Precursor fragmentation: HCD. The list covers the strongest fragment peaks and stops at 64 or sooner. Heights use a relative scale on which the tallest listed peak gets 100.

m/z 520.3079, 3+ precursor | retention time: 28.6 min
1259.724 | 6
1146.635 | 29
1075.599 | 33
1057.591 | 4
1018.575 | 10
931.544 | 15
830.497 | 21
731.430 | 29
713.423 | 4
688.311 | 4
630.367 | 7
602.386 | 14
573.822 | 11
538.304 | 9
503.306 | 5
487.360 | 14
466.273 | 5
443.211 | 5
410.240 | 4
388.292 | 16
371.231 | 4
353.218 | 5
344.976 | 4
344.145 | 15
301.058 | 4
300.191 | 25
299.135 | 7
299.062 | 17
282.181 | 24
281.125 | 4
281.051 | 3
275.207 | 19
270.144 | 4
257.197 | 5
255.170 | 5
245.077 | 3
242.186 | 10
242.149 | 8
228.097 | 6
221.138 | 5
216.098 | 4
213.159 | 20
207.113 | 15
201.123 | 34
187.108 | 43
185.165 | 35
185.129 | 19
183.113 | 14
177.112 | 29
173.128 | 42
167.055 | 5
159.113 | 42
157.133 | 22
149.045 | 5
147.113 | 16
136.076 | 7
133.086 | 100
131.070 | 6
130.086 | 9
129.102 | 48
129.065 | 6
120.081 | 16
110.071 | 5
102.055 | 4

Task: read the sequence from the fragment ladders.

Since the precursor at m/z 520.3079 has charge 3+, its neutral mass is 1557.902 Da.

The y-ion series, read from the C-terminus, with a start of 19.018 (water plus a proton):
y1 147.113: +128.095 = K
y2 275.207: +128.094 = K
y3 388.292: +113.085 = L/I
y4 487.360: +99.068 = V
y5 602.386: +115.026 = D
y6 731.430: +129.044 = E
y7 830.497: +99.067 = V
y8 931.544: +101.047 = T
y9 1018.575: +87.031 = S
y10 1075.599: +57.024 = G
y11 1146.635: +71.036 = A
y12 1259.724: +113.089 = L/I
Beyond the last y ion, up to the whole peptide (MH+): 299.19 = a stretch of undetermined residues

b ladder (N-terminus first), start = proton (1.007):
b2 201.123: +200.116 = a gap that may be L/I + S, or T + V (this step gives no order)
b3 300.191: +99.068 = V

Sequence with mass gaps: [200.116]VLAGSTVEDVLKK. Each L may be isoleucine.

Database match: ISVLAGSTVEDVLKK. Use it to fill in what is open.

200.116: IS, 200.116 by calculation
Calculated mass 1557.898 Da; observed 1557.902 Da.

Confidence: high, 99%
Assignments: immonium E (102.055) | int AG (129.065) | y1-H2O (129.102) | y1-NH3 (130.086) | y1 (147.113) | int LA-CO (157.133) | int SV-CO (159.113) | a2 (173.128) | b2-H2O (183.113) | int LA (185.129) | int VL-CO (185.165) | int SV (187.108) | b2 (201.123) | int VL (213.159) | int AGS (216.098) | int LAG (242.149) | int LK (242.186) | int ED (245.077) | y2-H2O (257.197) | y2 (275.207) | b3-H2O (282.181) | b3 (300.191) | int VED (344.145) | int SVLA (371.231) | y3 (388.292) | int VEDV (443.211) | y8++ (466.273) | y4 (487.360) | y10++ (538.304) | y11++ (573.822) | y5 (602.386) | y12++ (630.367) | y6-H2O (713.423) | y6 (731.430) | y7 (830.497) | y8 (931.544) | y9 (1018.575) | y10-H2O (1057.591) | y10 (1075.599) | y11 (1146.635) | y12 (1259.724)